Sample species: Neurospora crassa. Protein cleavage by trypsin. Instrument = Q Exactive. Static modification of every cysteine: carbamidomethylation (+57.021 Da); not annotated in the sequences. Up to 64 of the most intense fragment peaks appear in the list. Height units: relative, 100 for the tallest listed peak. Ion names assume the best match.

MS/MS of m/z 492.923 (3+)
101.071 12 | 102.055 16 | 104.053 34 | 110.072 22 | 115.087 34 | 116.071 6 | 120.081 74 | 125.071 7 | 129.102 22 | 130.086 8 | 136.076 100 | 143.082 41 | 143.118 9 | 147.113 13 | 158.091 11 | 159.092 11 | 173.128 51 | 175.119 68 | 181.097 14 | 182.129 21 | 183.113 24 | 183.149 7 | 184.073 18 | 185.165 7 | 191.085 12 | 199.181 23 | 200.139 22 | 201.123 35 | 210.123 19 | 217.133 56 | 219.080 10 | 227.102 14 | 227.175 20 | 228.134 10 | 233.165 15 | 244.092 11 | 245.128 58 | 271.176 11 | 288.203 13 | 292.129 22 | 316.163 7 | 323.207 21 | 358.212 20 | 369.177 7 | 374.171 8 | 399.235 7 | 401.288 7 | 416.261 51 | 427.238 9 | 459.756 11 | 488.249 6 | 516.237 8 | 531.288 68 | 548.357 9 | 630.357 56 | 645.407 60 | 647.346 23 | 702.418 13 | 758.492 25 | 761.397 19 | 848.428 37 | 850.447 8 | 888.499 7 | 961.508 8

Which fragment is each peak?
y_1 +R = 175.119, y_2 +I = 288.203, y_3 +Q = 416.261, y_4 +D = 531.288, y_5 +V = 630.357, y_6 +M = 761.397, y_7 +S = 848.428, y_8 +I = 961.508, b_2 +AA = 143.082, b_4 +EP = 369.177, y_1-NH3 = 158.091, y_2-NH3 = 271.176, y_3-NH3 = 399.235, b_2-H2O = 125.071, a_2 = 115.087, int(PFI) = 358.212, int(EPF) = 374.171, Imm-Q = 101.071, Imm-E = 102.055, Imm-M = 104.053, Imm-F = 120.081

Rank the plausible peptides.
AAEPFISMVDQIR
Match probability: 99%
Could also be: -

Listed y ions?
y1, y2, y3, y4, y5, y6, y7 and y8.